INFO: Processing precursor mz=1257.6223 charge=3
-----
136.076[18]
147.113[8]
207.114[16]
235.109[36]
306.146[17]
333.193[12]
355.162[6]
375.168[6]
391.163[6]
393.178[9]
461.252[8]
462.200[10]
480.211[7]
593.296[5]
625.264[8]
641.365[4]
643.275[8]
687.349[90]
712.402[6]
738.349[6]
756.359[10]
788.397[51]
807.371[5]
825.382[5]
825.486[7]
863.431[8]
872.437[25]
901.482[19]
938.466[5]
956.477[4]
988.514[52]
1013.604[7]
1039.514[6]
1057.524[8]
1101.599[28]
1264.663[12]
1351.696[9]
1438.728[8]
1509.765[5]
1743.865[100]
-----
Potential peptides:
1. GSPVNTGVETTTPSKQSNNKYAASSYLSLTPEQWK: fairly high
PTMs: none
Explained intensity: 81%
Cleavages seen: 13 of 34
From protein: Immunoglobulin lambda constant 6 (IGLC6, P0CF74)
Species: Homo sapiens
Residues whose order the peaks leave open: G1-K20, Y21-A22, P31-E32
Fragment matches: 136.076 -> immonium Y, 147.113 -> y(1), 207.114 -> internal-YA-CO, 235.109 -> internal-YA, 306.146 -> internal-YAA, 333.193 -> y(2), 355.162 -> internal-PEQ, 393.178 -> internal-YAAS, 461.252 -> y(3), 687.349 -> y(5), 788.397 -> y(6), 863.431 -> y(15)-H2O²⁺, 872.437 -> y(15)²⁺, 901.482 -> y(7), 988.514 -> y(8), 1101.599 -> y(9), 1264.663 -> y(10), 1351.696 -> y(11), 1438.728 -> y(12), 1509.765 -> y(13), 1743.865 -> y(15)

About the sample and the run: The sample was taken from Homo sapiens. Sample conditions: material: blood plasma; clinical group: obesity; extract: undepleted plasma digest. Fragmentation method: HCD.